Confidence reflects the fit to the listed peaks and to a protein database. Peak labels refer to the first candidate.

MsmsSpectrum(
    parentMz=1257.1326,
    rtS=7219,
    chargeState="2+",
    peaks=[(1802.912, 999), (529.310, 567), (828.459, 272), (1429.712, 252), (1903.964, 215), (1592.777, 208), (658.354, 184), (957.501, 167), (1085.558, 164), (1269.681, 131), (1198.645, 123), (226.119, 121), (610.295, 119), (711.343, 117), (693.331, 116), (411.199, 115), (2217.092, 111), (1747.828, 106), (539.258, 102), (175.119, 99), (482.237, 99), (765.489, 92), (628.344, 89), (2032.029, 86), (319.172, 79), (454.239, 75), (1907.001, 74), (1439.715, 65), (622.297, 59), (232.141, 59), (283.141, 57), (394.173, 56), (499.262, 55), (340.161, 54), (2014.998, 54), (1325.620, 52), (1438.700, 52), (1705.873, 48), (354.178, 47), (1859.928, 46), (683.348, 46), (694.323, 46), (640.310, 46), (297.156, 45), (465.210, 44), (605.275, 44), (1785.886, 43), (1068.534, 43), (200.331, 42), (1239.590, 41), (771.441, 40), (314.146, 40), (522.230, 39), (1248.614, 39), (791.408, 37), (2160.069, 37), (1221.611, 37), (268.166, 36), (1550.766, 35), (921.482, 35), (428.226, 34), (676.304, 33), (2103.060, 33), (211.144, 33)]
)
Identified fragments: 175.119: y1; 211.144: int. PL; 226.119: int. PQ; 232.141: y2; 283.141: int. PQG; 297.156: b3; 314.146: int. QGGA; 319.172: y3; 340.161: int. PQGG; 354.178: b4; 394.173: b5-NH3; 411.199: b5; 454.239: a6; 465.210: b6-NH3; 482.237: b6; 529.310: y5; 539.258: int. PQGGAQ; 605.275: int. PLYC[+57.0215]A; 610.295: b7; 658.354: y6; 683.348: a8; 693.331: b8-H2O; 694.323: b8-NH3; 711.343: b8; 771.441: y7; 828.459: y8; 921.482: b10; 957.501: y9; 1068.534: y10-NH3; 1085.558: y10; 1198.645: y11; 1221.611: y23^2+; 1248.614: p-NH3^2+; 1269.681: y12; 1429.712: y13; 1592.777: y14; 1705.873: y15; 1785.886: y16-NH3; 1802.912: y16; 1903.964: y17; 2014.998: y18-NH3; 2032.029: y18; 2103.060: y19; 2160.069: y20; 2217.092: y21
Likeliest peptide: APQGGAQTPLYC[+57.0215]ALQEGIEPLSGR
Assignment confidence: 0.99
Mods: carbamidomethylation on C12 | Explained intensity: 84% | Bond coverage: 21 of 23 | Protein: Dehydrogenase/reductase SDR family member 13 (Dhrs13, Q5SS80) | Organism: Mus musculus

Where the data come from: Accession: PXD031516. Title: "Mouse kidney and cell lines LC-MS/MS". In terms of species, the sample is from Mus musculus. The sample: genotype: wild type. The digest was prepared with trypsin. The technique used to fragment the peptides was HCD.